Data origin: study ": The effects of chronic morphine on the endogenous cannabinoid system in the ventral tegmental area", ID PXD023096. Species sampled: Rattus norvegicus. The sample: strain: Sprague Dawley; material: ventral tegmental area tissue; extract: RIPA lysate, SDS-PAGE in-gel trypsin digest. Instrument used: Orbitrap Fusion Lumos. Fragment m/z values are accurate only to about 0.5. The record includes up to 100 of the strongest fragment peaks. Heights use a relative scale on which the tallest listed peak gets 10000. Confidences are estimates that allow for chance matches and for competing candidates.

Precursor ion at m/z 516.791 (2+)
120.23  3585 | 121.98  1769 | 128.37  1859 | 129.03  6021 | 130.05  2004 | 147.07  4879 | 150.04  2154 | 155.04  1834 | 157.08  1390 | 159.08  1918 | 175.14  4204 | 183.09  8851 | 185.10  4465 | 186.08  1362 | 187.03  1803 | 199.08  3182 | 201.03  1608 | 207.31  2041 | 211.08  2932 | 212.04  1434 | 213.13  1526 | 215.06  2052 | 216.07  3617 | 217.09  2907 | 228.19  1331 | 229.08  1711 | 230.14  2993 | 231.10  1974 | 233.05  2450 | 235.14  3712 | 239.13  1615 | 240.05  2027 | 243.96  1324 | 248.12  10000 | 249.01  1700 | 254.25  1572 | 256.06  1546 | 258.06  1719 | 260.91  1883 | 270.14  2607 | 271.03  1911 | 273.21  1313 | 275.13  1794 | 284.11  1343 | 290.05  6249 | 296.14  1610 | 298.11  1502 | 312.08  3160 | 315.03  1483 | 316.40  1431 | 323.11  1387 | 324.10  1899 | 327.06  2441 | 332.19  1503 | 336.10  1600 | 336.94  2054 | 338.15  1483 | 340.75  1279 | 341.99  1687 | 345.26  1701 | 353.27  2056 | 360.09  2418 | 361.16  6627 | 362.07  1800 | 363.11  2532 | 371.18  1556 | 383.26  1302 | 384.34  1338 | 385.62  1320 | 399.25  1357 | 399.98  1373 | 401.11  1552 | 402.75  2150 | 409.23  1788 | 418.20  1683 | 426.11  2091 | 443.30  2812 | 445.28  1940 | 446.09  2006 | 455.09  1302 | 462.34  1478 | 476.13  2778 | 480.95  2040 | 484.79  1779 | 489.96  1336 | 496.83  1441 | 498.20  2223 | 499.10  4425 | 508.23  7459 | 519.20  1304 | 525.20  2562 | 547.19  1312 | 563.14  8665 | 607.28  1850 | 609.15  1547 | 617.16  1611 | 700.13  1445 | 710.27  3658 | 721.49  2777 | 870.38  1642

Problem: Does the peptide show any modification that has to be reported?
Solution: Yes, this peptide has ammonia loss on the N-terminus.

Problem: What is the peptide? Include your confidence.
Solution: (-17.03)-QVTNVFITK [0.99]

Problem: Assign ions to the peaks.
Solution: 248.12 y2, 183.09 a2, 508.23 y4, 361.16 y3, 129.03 y1-H2O, 147.07 y1, 120.23 imm F, 312.08 b3, 230.14 y2-H2O, 211.08 b2, 525.20 b5, 426.11 b4, 607.28 y5, 362.07 y3 isotope, 284.11 a3

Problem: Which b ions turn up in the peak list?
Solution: b2, b3, b4 and b5.